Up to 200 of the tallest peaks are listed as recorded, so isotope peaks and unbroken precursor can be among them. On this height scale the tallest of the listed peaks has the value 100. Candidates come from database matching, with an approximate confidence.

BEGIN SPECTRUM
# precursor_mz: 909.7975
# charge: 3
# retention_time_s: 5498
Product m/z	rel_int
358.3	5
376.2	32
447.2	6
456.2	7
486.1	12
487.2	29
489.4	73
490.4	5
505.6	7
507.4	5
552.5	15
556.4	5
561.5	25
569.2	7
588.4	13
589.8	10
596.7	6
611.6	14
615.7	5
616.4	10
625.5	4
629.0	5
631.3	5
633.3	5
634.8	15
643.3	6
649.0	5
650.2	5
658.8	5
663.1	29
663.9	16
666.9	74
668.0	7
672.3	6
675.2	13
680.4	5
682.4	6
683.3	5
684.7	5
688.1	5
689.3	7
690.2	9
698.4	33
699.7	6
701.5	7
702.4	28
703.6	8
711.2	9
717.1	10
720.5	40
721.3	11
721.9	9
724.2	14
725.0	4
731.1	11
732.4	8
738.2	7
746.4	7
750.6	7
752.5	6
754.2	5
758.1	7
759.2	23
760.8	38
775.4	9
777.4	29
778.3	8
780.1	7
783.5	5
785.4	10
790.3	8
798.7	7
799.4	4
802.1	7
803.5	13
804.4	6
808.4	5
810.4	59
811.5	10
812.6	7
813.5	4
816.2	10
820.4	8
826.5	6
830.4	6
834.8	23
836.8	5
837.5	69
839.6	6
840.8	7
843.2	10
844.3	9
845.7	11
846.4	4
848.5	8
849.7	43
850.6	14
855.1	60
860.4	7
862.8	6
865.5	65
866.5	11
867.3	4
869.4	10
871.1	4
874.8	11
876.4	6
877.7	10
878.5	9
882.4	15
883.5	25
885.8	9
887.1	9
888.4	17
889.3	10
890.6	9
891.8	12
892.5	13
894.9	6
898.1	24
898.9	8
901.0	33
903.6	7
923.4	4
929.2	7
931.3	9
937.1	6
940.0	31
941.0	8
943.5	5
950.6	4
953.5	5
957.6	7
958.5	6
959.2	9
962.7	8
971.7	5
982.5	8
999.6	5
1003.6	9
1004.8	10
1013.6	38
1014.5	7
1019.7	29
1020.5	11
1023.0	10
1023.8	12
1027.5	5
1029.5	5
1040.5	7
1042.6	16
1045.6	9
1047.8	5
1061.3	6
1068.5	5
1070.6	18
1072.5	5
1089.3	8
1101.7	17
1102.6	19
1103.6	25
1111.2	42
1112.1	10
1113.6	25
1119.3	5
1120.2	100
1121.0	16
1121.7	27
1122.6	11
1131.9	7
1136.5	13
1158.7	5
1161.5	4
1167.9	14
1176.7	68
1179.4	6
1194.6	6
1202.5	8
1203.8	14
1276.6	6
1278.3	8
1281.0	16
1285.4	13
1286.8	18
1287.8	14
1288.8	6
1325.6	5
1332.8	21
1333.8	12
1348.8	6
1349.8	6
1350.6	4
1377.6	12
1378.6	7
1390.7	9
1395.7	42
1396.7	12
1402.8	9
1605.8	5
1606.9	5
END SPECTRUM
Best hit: EK[TMT6plex]PSYDTETDPSEGLM[Oxidation]NVLK[TMT6plex]
Confidence in the match: 0.99
Molecular formula: C112[13C]8H193N25[15N]2O42S | Monoisotopic mass: 2726.3726 Da | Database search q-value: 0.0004 | Protein: Calcyclin-binding protein (CACYBP, Q9HB71) | Position in protein: 177-196 | Protein's organism: Homo sapiens | Residues whose order the peaks leave open: E1-K2, P3-D10, P11-E13
Marked peaks:
376.2: y1
487.2: b2
489.4: y2
490.4: y2 iso1
556.4: a3
588.4: y3
666.9: y10^2+
698.4: b10^2+
702.4: y4
703.6: y4 iso1
849.7: y5
850.6: y5 iso1
855.1: b13^2+
883.5: b14^2+
940.0: b15^2+
962.7: y6
1013.6: b16^2+
1019.7: y7
1020.5: y7 iso1
1070.6: b17^2+
1111.2: b18-H2O^2+
1120.2: b18^2+
1176.7: b19^2+
1332.8: y10
1333.8: y10 iso1
1395.7: b10
1396.7: b10 iso1

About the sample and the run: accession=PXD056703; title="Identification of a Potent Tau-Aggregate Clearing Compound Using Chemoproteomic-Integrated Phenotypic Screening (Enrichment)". Source species: Homo sapiens. Conditions of this sample: strain: SH-SY5Y; material: cell lysate; extract: streptavidin enrichment of probe-labelled proteins. Proteolysis was carried out with trypsin. These are CID spectra acquired on Orbitrap Fusion Lumos. Fragment masses are of low resolution, good to about 0.5 m/z.